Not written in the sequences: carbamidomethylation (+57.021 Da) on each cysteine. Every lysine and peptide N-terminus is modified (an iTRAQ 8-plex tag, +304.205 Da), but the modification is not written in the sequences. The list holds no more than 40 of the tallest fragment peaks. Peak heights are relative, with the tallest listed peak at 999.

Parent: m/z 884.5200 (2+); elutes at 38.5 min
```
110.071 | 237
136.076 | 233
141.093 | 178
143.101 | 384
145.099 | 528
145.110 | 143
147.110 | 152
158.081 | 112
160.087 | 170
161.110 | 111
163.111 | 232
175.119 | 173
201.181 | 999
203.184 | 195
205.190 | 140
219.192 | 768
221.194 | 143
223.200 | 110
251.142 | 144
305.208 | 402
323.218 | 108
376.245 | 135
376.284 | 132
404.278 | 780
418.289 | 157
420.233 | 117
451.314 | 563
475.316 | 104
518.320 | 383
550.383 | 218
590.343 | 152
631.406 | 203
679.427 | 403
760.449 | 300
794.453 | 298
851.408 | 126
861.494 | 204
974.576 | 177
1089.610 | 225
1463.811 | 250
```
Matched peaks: 451.314 (y1 +K) | 550.383 (y2 +V) | 679.427 (y3 +E) | 794.453 (y4 +N(+0.98)) | 404.278 (b1 +V) | 518.320 (b2 +N) | 631.406 (b3 +L) | 760.449 (b4 +E) | 861.494 (b5 +T) | 974.576 (b6 +L) | 1089.610 (b7 +N(+0.98)) | 376.284 (a1)
What it could be:
1. VNLETLN(+0.98)EVK, probability 0.99
Calculated monoisotopic mass: 1767.0239 Da; Precursor mass error: +0.9 ppm; Bond coverage: 9 of 9; Precursor neutral mass: 1767.025 Da; Stretches of unproven order: none

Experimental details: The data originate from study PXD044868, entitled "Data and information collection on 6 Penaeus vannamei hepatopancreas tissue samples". Material from Penaeus vannamei was analysed. Recorded for this sample: material: hepatopancreas; treatment: white spot syndrome virus infection; time: 12 h post infection. Peptides were generated by digestion with trypsin. Instrument of acquisition: Q Exactive HF.